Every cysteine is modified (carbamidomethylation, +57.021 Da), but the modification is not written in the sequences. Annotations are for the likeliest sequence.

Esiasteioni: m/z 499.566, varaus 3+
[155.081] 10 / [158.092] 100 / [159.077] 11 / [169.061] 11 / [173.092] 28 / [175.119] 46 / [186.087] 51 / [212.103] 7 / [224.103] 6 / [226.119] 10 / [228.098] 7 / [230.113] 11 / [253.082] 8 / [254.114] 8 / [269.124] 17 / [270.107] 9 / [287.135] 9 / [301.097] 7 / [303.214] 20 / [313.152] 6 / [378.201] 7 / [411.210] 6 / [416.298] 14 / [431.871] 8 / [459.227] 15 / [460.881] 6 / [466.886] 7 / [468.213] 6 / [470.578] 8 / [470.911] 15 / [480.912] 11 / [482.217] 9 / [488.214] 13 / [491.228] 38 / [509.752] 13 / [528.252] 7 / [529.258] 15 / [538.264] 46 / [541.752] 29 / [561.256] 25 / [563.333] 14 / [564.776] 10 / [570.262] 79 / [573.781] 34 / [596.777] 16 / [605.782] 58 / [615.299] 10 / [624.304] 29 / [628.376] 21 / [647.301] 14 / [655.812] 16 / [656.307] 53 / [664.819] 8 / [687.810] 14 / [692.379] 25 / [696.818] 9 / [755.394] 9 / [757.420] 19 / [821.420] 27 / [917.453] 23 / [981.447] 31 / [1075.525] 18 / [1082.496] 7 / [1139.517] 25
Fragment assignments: y1 175.119; y2 303.214; y3 416.298; y4 563.333; y5 692.379; y6 821.420; y6(2+) 411.210; y7 981.447; y7(2+) 491.228; y8 1082.496; y8(2+) 541.752; y9 1139.517; y9(2+) 570.262; y10(2+) 605.782; y11(2+) 656.307; b2 186.087; b3 287.135; y5-64 628.376; y6-64 757.420; y7-64 917.453; y7-64(2+) 459.227; y8-64(2+) 509.752; y9-64 1075.525; y9-64(2+) 538.264; y9-18(2+) 561.256; y10-64(2+) 573.781; y10-18(2+) 596.777; y11-64(2+) 624.304; y11-18(2+) 647.301; b2-17 169.061; b3-18 269.124; b3-17 270.107; a2 158.092; internal AT-18 155.081; internal GT 159.077; internal AT 173.092; internal TAG-18 212.103; internal TAG 230.113
Candidate peptides:
* NATAGTCEEM(ox)IKR: 99%
Modified residues: oxidation on M10; Bond coverage: 11 of 12; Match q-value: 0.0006; From protein: Ribulose bisphosphate carboxylase large chain (rbcL, Q3C1J4); Protein positions: 241-253; Observed mass: 1495.676 Da; Specificity: one end was not made by the enzyme; Stretches of unproven order: N1-A2

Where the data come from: Sample source (organism): Nicotiana benthamiana. The sample: material: leaf; treatment: biotin labelling; time: 2 h; extract: streptavidin enrichment of biotinylated proteins. enzyme=trypsin. Spectra were acquired by HCD fragmentation; the instrument was Q Exactive.